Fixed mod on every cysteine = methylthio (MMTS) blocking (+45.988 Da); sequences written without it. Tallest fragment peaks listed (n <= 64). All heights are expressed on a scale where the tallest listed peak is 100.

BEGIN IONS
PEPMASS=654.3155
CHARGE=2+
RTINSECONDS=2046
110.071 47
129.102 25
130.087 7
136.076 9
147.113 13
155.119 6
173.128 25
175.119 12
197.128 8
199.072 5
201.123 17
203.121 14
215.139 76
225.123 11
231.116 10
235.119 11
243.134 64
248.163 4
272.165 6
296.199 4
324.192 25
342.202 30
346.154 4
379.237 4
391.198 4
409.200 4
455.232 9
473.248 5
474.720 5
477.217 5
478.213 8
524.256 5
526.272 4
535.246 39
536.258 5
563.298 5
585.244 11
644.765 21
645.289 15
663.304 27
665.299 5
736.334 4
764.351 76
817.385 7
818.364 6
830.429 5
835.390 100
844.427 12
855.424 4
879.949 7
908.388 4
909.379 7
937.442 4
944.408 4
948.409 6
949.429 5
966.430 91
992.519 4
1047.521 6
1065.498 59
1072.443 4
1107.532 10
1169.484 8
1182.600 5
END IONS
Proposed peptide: EIVMATQGSSER (0.99)
Chemical formula: C52H90N16O21S
Calculated mass: 1306.6187 Da
Precursor mass error: -1.7 ppm
Matched intensity: 65%
From protein: PPFIA binding protein 2 (Ppfibp2, A0A8I5ZVX1)
Residues: 375-386
Organism: Rattus norvegicus
Labelled peaks:
  175.119 y1
  203.121 int. VM-CO
  215.139 a2
  225.123 b2-H2O
  231.116 int. VM
  243.134 b2
  324.192 b3-H2O
  342.202 b3
  391.198 y3
  455.232 b4-H2O
  526.272 b5-H2O
  535.246 y5
  645.289 y6-H2O
  663.304 y6
  764.351 y7
  817.385 y8-H2O
  818.364 y8-NH3
  835.390 y8
  966.430 y9
  1065.498 y10

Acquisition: Biological source: Rattus norvegicus. Experimental condition: strain: BXH6 recombinant inbred; material: liver; genotype: wild type. Protease: trypsin. Fragmentation was carried out by HCD, with Orbitrap Exploris 480 as the instrument.